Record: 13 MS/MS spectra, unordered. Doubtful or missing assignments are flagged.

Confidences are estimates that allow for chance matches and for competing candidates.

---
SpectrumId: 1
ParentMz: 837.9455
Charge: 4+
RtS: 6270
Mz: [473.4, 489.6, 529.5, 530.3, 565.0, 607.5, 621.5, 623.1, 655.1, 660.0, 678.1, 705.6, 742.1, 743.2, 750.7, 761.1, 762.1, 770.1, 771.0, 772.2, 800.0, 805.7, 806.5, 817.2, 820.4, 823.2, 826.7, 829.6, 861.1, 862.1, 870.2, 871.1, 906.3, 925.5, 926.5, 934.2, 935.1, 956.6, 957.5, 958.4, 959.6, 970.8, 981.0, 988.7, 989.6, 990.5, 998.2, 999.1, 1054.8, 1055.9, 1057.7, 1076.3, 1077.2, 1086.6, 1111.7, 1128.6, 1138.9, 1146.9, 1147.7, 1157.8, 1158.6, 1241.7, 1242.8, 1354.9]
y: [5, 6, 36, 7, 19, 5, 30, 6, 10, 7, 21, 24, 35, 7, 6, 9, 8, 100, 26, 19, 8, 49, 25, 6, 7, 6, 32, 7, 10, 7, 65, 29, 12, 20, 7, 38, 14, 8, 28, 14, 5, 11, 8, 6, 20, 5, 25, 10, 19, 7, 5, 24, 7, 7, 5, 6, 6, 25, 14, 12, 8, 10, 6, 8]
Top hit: [TMT6plex]-RVEQLSDALLQQEAETMAEQGYRPK[TMT6plex] - 0.99
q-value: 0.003
Peak identities: 473.4 = y2 +PK[TMT6plex] | 655.1 = y9 2+ | 705.6 = y10 2+ +T | 770.1 = y11 2+ +E | 805.7 = y12 2+ +A | 870.2 = y13 2+ +E | 934.2 = y14 2+ +Q | 998.2 = y15 2+ +Q | 1054.8 = y16 2+ +L | 1146.9 = y18 2+ +AL | 1057.7 = b7 | 529.5 = b7 2+ | 1128.6 = b8 +A | 565.0 = b8 2+ | 1241.7 = b9 +L | 621.5 = b9 2+ | 1354.9 = b10 +L | 678.1 = b10 2+ | 742.1 = b11 2+ +Q | 906.3 = b14 2+ +QEA | 970.8 = b15 2+ +E | 1086.6 = b17 2+ +TM | 925.5 = b6-NH3 or y14-NH3 2+ | 1242.8 = b9 13C

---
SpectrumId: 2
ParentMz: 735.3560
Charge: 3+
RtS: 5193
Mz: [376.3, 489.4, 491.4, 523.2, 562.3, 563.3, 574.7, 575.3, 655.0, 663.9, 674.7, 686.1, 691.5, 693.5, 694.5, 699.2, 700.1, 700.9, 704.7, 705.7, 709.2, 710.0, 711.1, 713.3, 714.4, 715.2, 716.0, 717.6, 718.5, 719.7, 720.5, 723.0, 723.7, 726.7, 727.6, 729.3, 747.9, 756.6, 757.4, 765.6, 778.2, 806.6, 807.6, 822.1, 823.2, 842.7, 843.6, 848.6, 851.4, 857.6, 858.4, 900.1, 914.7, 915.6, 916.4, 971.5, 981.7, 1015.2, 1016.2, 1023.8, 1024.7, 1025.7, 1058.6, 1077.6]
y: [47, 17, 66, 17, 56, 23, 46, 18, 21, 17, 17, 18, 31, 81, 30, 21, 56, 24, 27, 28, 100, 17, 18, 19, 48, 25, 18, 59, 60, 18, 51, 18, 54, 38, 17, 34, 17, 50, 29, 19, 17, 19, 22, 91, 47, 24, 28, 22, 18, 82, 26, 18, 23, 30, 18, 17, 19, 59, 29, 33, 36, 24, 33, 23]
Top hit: no peptide assigned

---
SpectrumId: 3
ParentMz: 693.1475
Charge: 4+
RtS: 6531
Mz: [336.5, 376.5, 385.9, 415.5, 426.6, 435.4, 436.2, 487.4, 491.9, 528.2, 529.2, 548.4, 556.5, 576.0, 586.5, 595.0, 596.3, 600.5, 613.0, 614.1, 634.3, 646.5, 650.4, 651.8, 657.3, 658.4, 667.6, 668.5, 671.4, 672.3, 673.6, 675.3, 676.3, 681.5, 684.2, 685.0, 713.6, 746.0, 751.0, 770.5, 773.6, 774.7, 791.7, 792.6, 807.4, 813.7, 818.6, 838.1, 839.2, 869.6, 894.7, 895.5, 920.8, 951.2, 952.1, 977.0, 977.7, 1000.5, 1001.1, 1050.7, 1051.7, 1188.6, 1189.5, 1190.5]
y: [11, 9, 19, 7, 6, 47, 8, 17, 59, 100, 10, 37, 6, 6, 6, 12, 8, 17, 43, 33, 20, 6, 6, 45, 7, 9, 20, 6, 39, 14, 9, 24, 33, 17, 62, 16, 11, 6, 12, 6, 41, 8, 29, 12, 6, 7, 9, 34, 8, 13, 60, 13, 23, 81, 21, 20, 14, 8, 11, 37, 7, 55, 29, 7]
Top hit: K[TMT6plex]GEILVIIEK[TMT6plex]PEEQWWSAR - 0.95
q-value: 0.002
Peak identities: 1188.6 = y9 | 595.0 = y9 2+ | 773.6 = y10 2+ +K[TMT6plex] | 838.1 = y11 2+ +E | 894.7 = y12 2+ +I | 951.2 = y13 2+ +I | 1000.5 = y14 2+ +V | 667.6 = y14 3+ | 415.5 = b2 +K[TMT6plex]G | 657.3 = b4 +EI | 770.5 = b5 +L | 385.9 = b5 2+ | 869.6 = b6 +V | 435.4 = b6 2+ | 491.9 = b7 2+ +I | 548.4 = b8 2+ +I | 613.0 = b9 2+ +E | 791.7 = b10 2+ +K[TMT6plex] | 528.2 = b10 3+ | 646.5 = b13 3+ +PEE | 1189.5 = y9 13C

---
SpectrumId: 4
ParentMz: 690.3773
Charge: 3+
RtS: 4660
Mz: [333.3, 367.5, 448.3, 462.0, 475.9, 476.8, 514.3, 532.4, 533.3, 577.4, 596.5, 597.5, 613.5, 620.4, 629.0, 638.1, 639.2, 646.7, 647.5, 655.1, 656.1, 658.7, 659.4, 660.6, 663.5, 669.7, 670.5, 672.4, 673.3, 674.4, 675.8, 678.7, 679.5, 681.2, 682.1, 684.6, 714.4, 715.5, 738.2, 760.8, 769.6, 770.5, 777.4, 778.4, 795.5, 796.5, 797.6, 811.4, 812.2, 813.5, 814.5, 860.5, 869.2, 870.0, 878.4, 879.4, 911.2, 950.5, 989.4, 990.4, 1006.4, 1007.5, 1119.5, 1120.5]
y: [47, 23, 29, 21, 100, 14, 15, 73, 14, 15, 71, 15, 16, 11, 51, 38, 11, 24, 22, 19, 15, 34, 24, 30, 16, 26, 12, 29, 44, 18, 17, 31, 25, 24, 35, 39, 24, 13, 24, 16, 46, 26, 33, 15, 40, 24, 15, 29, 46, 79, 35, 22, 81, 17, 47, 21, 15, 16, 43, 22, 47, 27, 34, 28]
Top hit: [TMT6plex]-GQVVTVHLQTSLEN[Deamidated]GTR - 0.99
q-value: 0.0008
Peak identities: 333.3 = y3 +GTR | 448.3 = y4 +N[Deamidated] | 577.4 = y5 +E | 777.4 = y7 +SL | 878.4 = y8 +T | 1006.4 = y9 +Q | 1119.5 = y10 +L | 629.0 = y11 2+ +H | 678.7 = y12 2+ +V | 514.3 = b3 +[TMT6plex]-GQV | 613.5 = b4 +V | 714.4 = b5 +T | 813.5 = b6 +V | 950.5 = b7 +H | 475.9 = b7 2+ | 532.4 = b8 2+ +L | 596.5 = b9 2+ +Q | 811.4 = b13 2+ | 869.2 = b14 2+ +N[Deamidated] | 672.4 = y6-H2O | 795.5 = b6-H2O | 684.6 = parent-H2O 3+ | 715.5 = b5 13C | 814.5 = b6 13C | 879.4 = y8 13C | 1007.5 = y9 13C | 1120.5 = y10 13C

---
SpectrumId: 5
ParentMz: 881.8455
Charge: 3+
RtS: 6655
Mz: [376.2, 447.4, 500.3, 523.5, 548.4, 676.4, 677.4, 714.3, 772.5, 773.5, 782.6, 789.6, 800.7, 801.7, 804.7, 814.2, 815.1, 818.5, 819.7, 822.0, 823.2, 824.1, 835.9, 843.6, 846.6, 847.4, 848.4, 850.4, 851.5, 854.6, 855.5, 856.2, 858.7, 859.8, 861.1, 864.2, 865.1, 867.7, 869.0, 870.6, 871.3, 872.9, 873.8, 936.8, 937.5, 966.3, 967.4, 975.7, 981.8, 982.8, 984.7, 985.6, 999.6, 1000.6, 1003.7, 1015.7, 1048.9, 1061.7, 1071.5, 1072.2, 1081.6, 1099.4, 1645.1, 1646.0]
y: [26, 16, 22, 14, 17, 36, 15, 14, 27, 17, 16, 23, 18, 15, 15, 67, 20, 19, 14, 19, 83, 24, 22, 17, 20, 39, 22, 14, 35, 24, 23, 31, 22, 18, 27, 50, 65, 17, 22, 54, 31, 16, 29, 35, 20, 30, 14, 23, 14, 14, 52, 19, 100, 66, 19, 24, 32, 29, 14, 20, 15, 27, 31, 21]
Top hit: ISDSVLVDIK[TMT6plex]DTEPLIQTAK[TMT6plex] - 0.99
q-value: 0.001
Peak identities: 376.2 = y1 +K[TMT6plex] | 447.4 = y2 +A | 548.4 = y3 +T | 676.4 = y4 +Q | 789.6 = y5 +I | 999.6 = y7 +PL | 500.3 = y7 2+ | 851.5 = y11 2+ | 1071.5 = y15 2+ | 714.3 = b7 | 1645.1 = b13 | 823.2 = b13 2+ | 871.3 = b14 2+ +P | 984.7 = b16 2+ +LI | 1048.9 = b17 2+ +Q | 1099.4 = b18 2+ +T | 772.5 = y5-NH3 | 814.2 = b13-H2O 2+ | 975.7 = b16-H2O 2+ | 677.4 = y4 13C | 773.5 = y5-NH3 13C | 1000.6 = y7 13C | 1646.0 = b13 13C

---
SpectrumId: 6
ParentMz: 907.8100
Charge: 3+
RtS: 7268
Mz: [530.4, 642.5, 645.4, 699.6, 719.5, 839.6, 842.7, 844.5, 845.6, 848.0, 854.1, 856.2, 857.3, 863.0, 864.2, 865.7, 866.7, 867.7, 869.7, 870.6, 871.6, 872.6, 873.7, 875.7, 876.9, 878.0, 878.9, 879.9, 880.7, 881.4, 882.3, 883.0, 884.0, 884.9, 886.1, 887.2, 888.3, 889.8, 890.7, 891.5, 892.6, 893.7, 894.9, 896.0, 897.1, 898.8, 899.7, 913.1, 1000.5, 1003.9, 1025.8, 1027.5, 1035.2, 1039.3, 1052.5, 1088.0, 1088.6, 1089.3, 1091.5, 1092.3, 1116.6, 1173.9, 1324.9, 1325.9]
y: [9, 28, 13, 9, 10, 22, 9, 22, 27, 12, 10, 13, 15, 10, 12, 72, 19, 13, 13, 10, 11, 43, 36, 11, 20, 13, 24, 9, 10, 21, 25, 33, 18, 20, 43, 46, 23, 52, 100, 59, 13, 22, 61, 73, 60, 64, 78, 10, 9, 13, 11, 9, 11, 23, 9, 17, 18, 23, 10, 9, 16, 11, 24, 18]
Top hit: [TMT6plex]-EEGAGGSAGGPALLPAEGAVFLTTYR selected as M+1 - 0.55; anything else - 0.45
Peak identities: 899.7 = y7 | 1027.5 = y9 +GA | 1324.9 = y12 +PAE | 719.5 = y13 2+ +L | 1088.6 = y23 2+ | 642.5 = b13 2+ | 1091.5 = b22 2+ | 1325.9 = y12 13C

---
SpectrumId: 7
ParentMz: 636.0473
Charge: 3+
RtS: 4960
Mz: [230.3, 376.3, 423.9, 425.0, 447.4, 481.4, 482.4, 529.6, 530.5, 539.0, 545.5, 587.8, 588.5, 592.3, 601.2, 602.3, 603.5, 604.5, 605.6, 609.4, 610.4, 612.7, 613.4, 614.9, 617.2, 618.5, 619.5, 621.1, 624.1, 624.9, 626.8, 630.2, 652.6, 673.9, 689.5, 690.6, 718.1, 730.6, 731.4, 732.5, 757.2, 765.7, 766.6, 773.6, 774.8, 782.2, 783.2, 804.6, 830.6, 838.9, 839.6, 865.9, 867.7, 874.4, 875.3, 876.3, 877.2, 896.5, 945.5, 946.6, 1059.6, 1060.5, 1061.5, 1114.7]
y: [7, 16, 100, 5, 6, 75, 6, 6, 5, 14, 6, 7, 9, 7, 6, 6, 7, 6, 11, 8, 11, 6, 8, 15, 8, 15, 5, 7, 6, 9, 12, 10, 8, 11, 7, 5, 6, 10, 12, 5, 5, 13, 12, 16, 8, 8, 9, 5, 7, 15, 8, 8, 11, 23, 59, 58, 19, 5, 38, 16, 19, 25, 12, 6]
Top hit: [TMT6plex]-LQMEVN[Deamidated]DIK[TMT6plex]K[TMT6plex] - 0.99
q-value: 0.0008
Peak identities: 376.3 = y1 +K[TMT6plex] | 423.9 = y3 2+ +IK[TMT6plex] | 481.4 = y4 2+ +D | 539.0 = y5 2+ +N[Deamidated] | 588.5 = y6 2+ +V | 602.3 = b3 +[TMT6plex]-LQM | 731.4 = b4 +E | 830.6 = b5 +V | 945.5 = b6 +N[Deamidated] | 1060.5 = b7 +D | 773.6 = y9-H2O 2+ | 630.2 = parent-H2O 3+ | 732.5 = b4 13C | 946.6 = b6 13C | 1061.5 = b7 13C

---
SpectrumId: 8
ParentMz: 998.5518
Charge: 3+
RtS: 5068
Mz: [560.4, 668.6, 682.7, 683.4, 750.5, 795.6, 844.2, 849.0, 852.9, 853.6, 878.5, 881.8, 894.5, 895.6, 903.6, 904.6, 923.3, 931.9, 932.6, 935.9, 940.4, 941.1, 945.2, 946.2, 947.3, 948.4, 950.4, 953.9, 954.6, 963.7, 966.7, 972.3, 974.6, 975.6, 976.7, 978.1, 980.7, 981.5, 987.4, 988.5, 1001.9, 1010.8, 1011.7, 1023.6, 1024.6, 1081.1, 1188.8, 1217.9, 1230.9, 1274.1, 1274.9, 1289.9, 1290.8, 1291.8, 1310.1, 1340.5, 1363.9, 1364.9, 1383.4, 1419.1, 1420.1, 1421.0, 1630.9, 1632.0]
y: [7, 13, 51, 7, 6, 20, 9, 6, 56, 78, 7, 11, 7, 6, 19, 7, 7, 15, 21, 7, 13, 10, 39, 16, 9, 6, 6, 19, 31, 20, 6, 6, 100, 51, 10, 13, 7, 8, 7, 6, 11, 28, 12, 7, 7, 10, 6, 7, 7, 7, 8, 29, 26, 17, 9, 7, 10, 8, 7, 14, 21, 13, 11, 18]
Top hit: [TMT6plex]-SFASQQQK[TMT6plex]PEDTTIPSTELAK[TMT6plex] - 0.99
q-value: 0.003
Peak identities: 560.4 = y3 +LAK[TMT6plex] | 974.6 = y7 | 1188.8 = y9 +TI | 1289.9 = y10 +T | 1630.9 = y13 +PED | 750.5 = b5 | 878.5 = b6 +Q | 1363.9 = b8 +QK[TMT6plex] | 682.7 = b8 2+ | 795.6 = b10 2+ +PE | 852.9 = b11 2+ +D | 903.6 = b12 2+ +T | 953.9 = b13 2+ +T | 1010.8 = b14 2+ +I | 1217.9 = b18 2+ | 1274.1 = b19 2+ +L | 1310.1 = b20 2+ +A | 894.5 = b12-H2O 2+ | 945.2 = b13-H2O 2+ | 844.2 = b11-H2O 2+ or y19 3+ | 975.6 = y7 13C | 1290.8 = y10 13C | 1364.9 = b8 13C

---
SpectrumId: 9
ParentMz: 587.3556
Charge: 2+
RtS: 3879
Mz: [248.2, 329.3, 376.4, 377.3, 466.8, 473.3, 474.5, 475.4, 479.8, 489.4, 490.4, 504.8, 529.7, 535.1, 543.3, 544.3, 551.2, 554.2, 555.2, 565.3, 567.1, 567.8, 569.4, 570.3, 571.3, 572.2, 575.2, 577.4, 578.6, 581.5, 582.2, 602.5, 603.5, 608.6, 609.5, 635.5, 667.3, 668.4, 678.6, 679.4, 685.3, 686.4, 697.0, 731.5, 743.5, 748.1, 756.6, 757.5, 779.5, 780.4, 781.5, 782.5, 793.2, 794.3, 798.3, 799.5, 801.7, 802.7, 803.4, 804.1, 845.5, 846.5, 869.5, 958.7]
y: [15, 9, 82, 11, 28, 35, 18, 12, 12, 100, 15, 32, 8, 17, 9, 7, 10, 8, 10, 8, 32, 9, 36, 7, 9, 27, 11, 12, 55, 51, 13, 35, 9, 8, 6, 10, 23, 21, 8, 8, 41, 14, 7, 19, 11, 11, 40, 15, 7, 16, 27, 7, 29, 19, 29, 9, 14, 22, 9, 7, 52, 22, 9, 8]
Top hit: NTINEIIK[TMT6plex] - 0.99
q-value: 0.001
Peak identities: 376.4 = y1 +K[TMT6plex] | 489.4 = y2 +I | 602.5 = y3 +I | 731.5 = y4 +E | 845.5 = y5 +N | 958.7 = y6 +I | 479.8 = y6 2+ | 329.3 = b3 +NTI | 572.2 = b5 +NE | 685.3 = b6 +I | 798.3 = b7 +I | 554.2 = b5-H2O | 667.3 = b6-H2O | 780.4 = b7-H2O | 781.5 = b7-NH3 | 578.6 = parent-H2O 2+ | 377.3 = y1 13C | 490.4 = y2 13C | 603.5 = y3 13C | 686.4 = b6 13C | 782.5 = b7-NH3 13C | 799.5 = b7 13C | 846.5 = y5 13C

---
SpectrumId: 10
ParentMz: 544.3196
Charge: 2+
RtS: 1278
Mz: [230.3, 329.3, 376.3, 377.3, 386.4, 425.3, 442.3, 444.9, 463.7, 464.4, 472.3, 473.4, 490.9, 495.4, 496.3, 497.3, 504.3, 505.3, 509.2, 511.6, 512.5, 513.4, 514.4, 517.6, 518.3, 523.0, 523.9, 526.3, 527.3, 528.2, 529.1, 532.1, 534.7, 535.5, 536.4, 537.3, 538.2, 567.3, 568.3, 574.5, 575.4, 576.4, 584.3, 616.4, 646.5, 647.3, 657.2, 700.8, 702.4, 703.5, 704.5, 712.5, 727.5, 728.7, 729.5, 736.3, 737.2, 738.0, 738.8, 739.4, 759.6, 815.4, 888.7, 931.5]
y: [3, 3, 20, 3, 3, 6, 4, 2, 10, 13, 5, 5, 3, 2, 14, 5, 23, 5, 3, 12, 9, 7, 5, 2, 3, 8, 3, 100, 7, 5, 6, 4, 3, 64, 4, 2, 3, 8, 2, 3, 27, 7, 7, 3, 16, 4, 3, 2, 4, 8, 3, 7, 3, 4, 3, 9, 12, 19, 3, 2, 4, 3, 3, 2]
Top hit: QAELAAQK[TMT6plex] - 0.99
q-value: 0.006
Peak identities: 376.3 = y1 +K[TMT6plex] | 504.3 = y2 +Q | 575.4 = y3 +A | 646.5 = y4 +A | 759.6 = y5 +L | 329.3 = b3 +QAE | 442.3 = b4 +L | 584.3 = b6 +AA | 712.5 = b7 +Q | 425.3 = b4-NH3 | 495.4 = b5-H2O | 496.3 = b5-NH3 | 567.3 = b6-NH3 | 535.5 = parent-H2O 2+ | 377.3 = y1 13C | 497.3 = b5-NH3 13C | 505.3 = y2 13C | 568.3 = b6-NH3 13C | 576.4 = y3 13C | 647.3 = y4 13C

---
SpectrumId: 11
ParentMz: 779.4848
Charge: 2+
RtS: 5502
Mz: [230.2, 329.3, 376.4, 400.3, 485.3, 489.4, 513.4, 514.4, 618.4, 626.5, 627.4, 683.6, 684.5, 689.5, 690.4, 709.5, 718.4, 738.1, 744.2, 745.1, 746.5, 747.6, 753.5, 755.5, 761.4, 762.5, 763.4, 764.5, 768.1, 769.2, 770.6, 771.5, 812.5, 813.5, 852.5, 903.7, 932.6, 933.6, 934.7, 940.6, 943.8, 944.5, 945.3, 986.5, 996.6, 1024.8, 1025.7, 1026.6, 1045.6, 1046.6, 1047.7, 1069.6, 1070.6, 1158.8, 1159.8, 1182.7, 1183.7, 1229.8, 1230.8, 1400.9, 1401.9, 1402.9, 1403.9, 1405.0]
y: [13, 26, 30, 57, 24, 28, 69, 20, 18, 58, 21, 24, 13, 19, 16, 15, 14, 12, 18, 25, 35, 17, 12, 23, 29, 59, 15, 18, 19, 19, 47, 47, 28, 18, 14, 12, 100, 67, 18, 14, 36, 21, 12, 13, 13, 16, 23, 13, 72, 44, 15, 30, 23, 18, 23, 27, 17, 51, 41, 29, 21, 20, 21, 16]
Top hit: [TMT6plex]-VAIIGEQELK[TMT6plex] - 0.99
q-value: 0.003
Peak identities: 376.4 = y1 +K[TMT6plex] | 489.4 = y2 +L | 618.4 = y3 +E | 746.5 = y4 +Q | 932.6 = y6 +GE | 1045.6 = y7 +I | 1158.8 = y8 +I | 1229.8 = y9 +A | 329.3 = b1 +[TMT6plex]-V | 400.3 = b2 +A | 513.4 = b3 +I | 626.5 = b4 +I | 683.6 = b5 +G | 812.5 = b6 +E | 940.6 = b7 +Q | 1069.6 = b8 +E | 1182.7 = b9 +L | 485.3 = a3 | 770.6 = parent-H2O 2+ | 514.4 = b3 13C | 627.4 = b4 13C | 684.5 = b5 13C | 747.6 = y4 13C | 813.5 = b6 13C | 933.6 = y6 13C | 1046.6 = y7 13C | 1070.6 = b8 13C | 1183.7 = b9 13C | 1230.8 = y9 13C

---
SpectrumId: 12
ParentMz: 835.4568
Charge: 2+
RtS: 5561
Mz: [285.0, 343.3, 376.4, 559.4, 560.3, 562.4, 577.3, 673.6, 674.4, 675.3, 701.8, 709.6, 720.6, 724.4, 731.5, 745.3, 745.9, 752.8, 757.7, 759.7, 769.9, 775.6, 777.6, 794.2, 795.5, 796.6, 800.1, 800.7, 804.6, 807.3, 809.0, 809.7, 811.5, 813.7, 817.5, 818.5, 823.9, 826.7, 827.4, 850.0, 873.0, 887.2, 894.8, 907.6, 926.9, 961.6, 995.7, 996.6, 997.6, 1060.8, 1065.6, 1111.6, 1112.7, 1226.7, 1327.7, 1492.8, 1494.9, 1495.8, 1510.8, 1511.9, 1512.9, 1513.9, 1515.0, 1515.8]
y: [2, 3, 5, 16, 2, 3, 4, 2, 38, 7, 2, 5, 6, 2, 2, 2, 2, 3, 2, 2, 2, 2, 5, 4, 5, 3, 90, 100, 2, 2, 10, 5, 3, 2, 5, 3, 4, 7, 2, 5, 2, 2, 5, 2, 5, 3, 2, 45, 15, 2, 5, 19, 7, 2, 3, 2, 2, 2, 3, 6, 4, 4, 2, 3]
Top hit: [TMT6plex]-LTDN[Deamidated]GTEFSVK[TMT6plex] - 0.98
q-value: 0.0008
Peak identities: 376.4 = y1 +K[TMT6plex] | 562.4 = y3 +SV | 709.6 = y4 +F | 996.6 = y7 +GTE | 1111.6 = y8 +N[Deamidated] | 1226.7 = y9 +D | 1327.7 = y10 +T | 343.3 = b1 +[TMT6plex]-L | 559.4 = b3 +TD | 674.4 = b4 +N[Deamidated] | 731.5 = b5 +G | 961.6 = b7 +TE | 826.7 = parent-H2O 2+ | 560.3 = b3 13C | 675.3 = b4 13C | 997.6 = y7 13C | 1112.7 = y8 13C

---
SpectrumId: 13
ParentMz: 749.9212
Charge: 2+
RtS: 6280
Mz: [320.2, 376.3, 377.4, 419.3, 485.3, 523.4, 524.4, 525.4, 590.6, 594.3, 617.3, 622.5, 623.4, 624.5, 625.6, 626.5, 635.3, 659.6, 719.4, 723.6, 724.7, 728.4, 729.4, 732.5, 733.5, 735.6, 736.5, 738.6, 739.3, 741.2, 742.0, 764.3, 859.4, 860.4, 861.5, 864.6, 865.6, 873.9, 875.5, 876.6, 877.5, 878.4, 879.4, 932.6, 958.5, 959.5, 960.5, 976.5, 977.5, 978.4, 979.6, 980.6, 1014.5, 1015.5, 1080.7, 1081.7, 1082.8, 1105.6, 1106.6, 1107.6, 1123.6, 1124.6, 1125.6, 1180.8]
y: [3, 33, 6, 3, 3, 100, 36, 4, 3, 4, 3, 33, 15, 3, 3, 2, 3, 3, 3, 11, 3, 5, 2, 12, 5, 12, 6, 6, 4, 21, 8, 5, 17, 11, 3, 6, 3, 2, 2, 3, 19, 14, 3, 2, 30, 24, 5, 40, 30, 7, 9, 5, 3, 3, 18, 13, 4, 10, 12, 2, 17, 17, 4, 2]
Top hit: TFAVTDELVFK[TMT6plex] - 0.99
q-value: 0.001
Peak identities: 376.3 = y1 +K[TMT6plex] | 523.4 = y2 +F | 622.5 = y3 +V | 735.6 = y4 +L | 864.6 = y5 +E | 979.6 = y6 +D | 1080.7 = y7 +T | 590.6 = y8 2+ +V | 320.2 = b3 +TFA | 419.3 = b4 +V | 635.3 = b6 +TD | 764.3 = b7 +E | 877.5 = b8 +L | 976.5 = b9 +V | 1123.6 = b10 +F | 617.3 = b6-H2O | 859.4 = b8-H2O | 958.5 = b9-H2O | 1105.6 = b10-H2O | 1106.6 = b10-NH3 | 741.2 = parent-H2O 2+ | 377.4 = y1 13C | 524.4 = y2 13C | 623.4 = y3 13C | 736.5 = y4 13C | 860.4 = b8-H2O 13C | 865.6 = y5 13C | 977.5 = b9 13C | 980.6 = y6 13C | 1081.7 = y7 13C | 1107.6 = b10-NH3 13C

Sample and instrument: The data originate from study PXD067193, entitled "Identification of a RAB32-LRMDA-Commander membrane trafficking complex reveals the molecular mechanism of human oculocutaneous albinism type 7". Species of origin: Homo sapiens. Sample conditions: material: GFP-trap pulldown from cultured cells; treatment: GFP-trap pull-down; method: TMT 10plex, high-pH fractionated, SPS-MS3, Proteome Discoverer result file. Proteins were subjected to digestion with trypsin. Fragmentation was done with CID. MS2 resolution: low (0.5 m/z tolerance).